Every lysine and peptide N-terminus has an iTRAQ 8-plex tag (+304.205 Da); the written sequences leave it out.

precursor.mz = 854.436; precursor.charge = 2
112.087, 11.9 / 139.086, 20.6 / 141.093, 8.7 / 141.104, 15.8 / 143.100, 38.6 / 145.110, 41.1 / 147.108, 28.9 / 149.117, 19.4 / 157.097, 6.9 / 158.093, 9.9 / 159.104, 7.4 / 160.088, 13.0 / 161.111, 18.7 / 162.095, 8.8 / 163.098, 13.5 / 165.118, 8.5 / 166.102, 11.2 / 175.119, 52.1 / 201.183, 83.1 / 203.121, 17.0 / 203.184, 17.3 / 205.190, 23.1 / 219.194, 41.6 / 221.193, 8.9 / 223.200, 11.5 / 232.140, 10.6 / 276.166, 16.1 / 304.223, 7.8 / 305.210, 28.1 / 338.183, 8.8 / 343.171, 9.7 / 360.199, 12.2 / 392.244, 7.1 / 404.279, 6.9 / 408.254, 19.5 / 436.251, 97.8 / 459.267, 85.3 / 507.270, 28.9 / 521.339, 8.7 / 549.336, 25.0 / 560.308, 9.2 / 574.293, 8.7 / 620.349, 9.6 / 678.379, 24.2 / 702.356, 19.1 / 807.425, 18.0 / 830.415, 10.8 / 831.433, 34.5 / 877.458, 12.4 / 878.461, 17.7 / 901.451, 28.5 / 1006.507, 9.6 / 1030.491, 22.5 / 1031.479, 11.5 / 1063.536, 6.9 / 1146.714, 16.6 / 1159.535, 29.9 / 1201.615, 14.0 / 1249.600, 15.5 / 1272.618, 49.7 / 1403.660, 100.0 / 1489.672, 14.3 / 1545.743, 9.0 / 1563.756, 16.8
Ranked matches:
1. MLEEAQGADVQGR (high, 99%)
Formula: C63[13C]7H118N21[15N]O25S | Calculated monoisotopic mass: 1706.8564 Da | Matched intensity: 45% | Cleavages seen: 12 of 12 | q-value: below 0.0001 | Precursor neutral mass: 1706.857 Da | Residues whose order the peaks leave open: none
Fragment ions: 112.09 [immonium R-NH3], 158.09 [y1-NH3], 175.12 [y1], 232.14 [y2], 305.21 [tag ion], 343.17 [y3-NH3], 360.20 [y3], 408.25 [a1], 436.25 [b1], 459.27 [y4], 521.34 [a2], 549.34 [b2], 574.29 [y5], 678.38 [b3], 702.36 [y7], 807.43 [b4], 830.42 [y8], 878.46 [b5], 901.45 [y9], 1006.51 [b6], 1030.49 [y10], 1063.54 [b7], 1159.54 [y11], 1249.60 [b9], 1272.62 [y12]

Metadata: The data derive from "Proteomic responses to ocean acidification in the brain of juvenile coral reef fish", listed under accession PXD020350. Sample from Acanthochromis polyacanthus. Experimental condition: material: whole brain; time: juvenile, 5 weeks old; extract: protein, tryptic peptides, SCX fractionated; mixed channels: control and elevated CO2 (short-term, long-term, inter-generational) for sensitive and tolerant parental phenotypes. Protein cleavage by trypsin. These spectra were measured on Q Exactive HF.